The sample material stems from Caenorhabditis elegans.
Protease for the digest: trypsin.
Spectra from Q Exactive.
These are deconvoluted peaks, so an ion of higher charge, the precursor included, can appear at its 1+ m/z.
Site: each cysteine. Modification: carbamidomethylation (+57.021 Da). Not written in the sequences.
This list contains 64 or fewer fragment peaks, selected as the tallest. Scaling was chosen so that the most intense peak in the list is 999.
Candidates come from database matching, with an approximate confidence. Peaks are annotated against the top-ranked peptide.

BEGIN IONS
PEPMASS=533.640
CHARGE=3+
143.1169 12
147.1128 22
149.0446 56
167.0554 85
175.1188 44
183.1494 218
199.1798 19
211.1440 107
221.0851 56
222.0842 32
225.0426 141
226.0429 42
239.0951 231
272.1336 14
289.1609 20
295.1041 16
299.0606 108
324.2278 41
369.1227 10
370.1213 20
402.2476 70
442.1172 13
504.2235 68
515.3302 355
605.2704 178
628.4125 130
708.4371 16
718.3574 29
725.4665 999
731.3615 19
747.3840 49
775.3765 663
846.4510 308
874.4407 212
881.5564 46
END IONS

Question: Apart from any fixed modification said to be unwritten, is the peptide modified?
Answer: No modifications to list.

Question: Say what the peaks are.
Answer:
y1 175.1188
y2 289.1609
y3 402.2476
y4 515.3302
y5 628.4125
y6 725.4665
y8 881.5564
b4 504.2235
b5 605.2704
b6 718.3574
b7 775.3765
b8 874.4407
y2-NH3 272.1336
y6-NH3 708.4371
a7 747.3840
a8 846.4510
int PI-CO 183.1494
int PI 211.1440
int PIL 324.2278

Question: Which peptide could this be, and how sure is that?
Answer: RMTDTIGVPILLNR [high]

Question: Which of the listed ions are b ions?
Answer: b4, b5, b6, b7 and b8.